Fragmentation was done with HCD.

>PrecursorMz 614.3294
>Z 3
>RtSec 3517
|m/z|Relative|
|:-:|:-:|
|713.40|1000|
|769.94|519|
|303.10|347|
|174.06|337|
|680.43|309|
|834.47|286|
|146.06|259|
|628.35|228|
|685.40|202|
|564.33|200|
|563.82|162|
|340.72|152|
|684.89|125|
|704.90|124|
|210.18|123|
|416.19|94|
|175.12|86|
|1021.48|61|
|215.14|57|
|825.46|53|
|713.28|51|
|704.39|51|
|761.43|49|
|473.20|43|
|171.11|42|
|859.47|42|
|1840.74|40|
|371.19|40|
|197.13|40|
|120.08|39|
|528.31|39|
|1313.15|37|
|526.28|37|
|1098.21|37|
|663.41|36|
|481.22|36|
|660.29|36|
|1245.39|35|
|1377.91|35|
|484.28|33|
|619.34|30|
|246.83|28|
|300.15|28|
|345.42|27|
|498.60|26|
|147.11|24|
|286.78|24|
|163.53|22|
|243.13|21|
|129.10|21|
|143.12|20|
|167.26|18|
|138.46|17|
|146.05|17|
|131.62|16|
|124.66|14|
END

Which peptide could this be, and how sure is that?
[Acetyl]-MELGLEAIFDHIVRR (99%)

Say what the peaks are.
y12++	713.40
y13++	769.94
b2	303.10
b1	174.06
y5	680.43
y14++	834.47
a1	146.06
y10++	628.35
y9++ isotope	564.33
y9++	563.82
y5++	340.72
y11++	684.89
y12-NH3++	704.90
b3	416.19
y1	175.12
int. EL-CO	215.14
y14-H2O++	825.46
y12-H2O++	704.39
y13-NH3++	761.43
b4	473.20
int. LG	171.11
int. GLEA	371.19
F immonium	120.08
y8++	528.31
y5-NH3	663.41
y10-H2O++	619.34
int. ELG	300.15
int. EL	243.13
int. LG-CO	143.12

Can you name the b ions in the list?
b1, b2, b3 and b4.

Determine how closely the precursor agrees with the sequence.
Calculated m/z: 614.3295; error: -0.1 ppm.

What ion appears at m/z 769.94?
At m/z 769.94: y13++, corresponding to the last 13 residues (LGLEAIFDHIVRR), charge 2+.

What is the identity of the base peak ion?
m/z: 713.40 | Ion: y12++ | Description: the last 12 residues (GLEAIFDHIVRR), charge 2+